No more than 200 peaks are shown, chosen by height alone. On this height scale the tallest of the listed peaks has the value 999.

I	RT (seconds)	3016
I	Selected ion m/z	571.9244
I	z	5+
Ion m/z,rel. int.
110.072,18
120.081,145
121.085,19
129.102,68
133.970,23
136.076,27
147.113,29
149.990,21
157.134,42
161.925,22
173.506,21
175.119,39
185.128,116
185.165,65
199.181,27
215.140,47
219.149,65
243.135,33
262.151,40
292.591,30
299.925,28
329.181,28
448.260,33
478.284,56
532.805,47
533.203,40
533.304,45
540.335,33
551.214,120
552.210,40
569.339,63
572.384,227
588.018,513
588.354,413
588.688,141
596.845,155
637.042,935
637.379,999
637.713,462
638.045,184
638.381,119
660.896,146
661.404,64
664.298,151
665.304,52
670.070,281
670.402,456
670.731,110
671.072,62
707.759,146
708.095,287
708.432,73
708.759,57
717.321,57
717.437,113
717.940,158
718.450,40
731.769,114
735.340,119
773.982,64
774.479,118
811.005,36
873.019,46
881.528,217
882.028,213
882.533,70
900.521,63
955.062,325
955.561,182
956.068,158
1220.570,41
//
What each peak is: imm. F at 120.081 | imm. F iso1 at 121.085 | internal-LA-28 at 157.134 | y1 at 175.119 | internal-LA at 185.128 | y2 at 262.151 | internal-TNL at 329.181 | y9(2+) at 532.805 | b5-18 at 533.203 | y9(2+) iso1 at 533.304 | b5 at 551.214 | y16(3+) at 588.018 | y16(3+) iso1 at 588.354 | y16(3+) iso2 at 588.688 | y10(2+) at 596.845 | y17(3+) at 637.042 | y17(3+) iso1 at 637.379 | y17(3+) iso2 at 637.713 | y17(3+) iso3 at 638.045 | y11(2+) at 660.896 | y11(2+) iso1 at 661.404 | b6 at 664.298 | b6 iso1 at 665.304 | y18(3+) at 670.070 | y18(3+) iso1 at 670.402 | y18(3+) iso2 at 670.731 | y19(3+) at 707.759 | y19(3+) iso1 at 708.095 | y19(3+) iso2 at 708.432 | b7-18 at 717.321 | y12(2+) at 717.437 | y12(2+) iso1 at 717.940 | b7 at 735.340 | y13(2+) at 773.982 | y13(2+) iso1 at 774.479 | y16-17(2+) at 873.019 | y16(2+) at 881.528 | y16(2+) iso1 at 882.028 | y16(2+) iso2 at 882.533 | y17(2+) at 955.062 | y17(2+) iso1 at 955.561 | y17(2+) iso2 at 956.068
Sequences that fit:
* M(+15.99)TSTNLALVFGSALLKKGKFGKRESR, probability 0.99
Chemical formula: C126H215N37O36S; Bond coverage: 13 of 25; Protein: Rho GTPase-activating protein 36 (ARHGAP36, Q6ZRI8); Order taken from the database: M1-N5, G11-A13, G18-E24

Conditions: The material is from Homo sapiens. Enzymatic digestion was performed using trypsin. Fragmentation by HCD.